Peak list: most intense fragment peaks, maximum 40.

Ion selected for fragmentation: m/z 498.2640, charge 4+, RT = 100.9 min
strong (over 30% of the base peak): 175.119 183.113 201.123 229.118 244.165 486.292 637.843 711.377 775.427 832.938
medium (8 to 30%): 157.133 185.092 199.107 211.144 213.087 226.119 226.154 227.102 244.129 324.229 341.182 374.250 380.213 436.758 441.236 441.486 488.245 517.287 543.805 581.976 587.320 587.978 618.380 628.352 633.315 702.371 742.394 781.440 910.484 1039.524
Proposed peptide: LDPDKFTSDVLNSVQRR
ID confidence: 99%
Modifications: none
Theoretical neutral mass: 1989.0280 Da
Error: -0.5 ppm
Source protein: Uncharacterized protein (SPO2723, Q5LPX3)
Position in protein: 202-218
Protein's organism: Ruegeria pomeroyi
Measured neutral mass: 1989.027 Da
Peak identities:
* 175.119 = y(1)
* 380.213 = y(6)^2+
* 436.758 = y(7)^2+
* 486.292 = y(8)^2+
* 543.805 = y(9)^2+
* 587.320 = y(10)^2+
* 637.843 = y(11)^2+
* 711.377 = y(12)^2+
* 775.427 = y(13)^2+
* 517.287 = y(13)^3+
* 832.938 = y(14)^2+
* 587.978 = y(15)^3+
* 441.236 = y(15)^4+
* 229.118 = b(2)
* 628.352 = y(5)-NH3
* 742.394 = y(6)-NH3
* 702.371 = y(12)-H2O^2+
* 201.123 = a(2)
* 185.092 = internal DP-CO
* 213.087 = internal DP
* 244.129 = internal DK
* 341.182 = internal PDK
* 441.486 = y(15)^4+ M+1
Further peaks fit a co-eluting peptide: KFPLLEPEEEYMLAKR, 4+, precursor 499.02. Ions: y(3) 374.250, y(6) 781.440, y(7) 910.484, y(8) 1039.524

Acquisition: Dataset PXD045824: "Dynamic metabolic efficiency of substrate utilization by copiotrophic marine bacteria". Species in the dataset: Alteromonas macleodii and Ruegeria pomeroyi DSS-3. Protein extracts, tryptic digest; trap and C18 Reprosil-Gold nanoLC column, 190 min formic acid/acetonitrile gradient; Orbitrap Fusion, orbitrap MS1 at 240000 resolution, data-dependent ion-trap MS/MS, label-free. Sample details: strain: DSS-3; material: cells; medium: glucose + acetate. Digest: trypsin. MS/MS acquired on Orbitrap Fusion.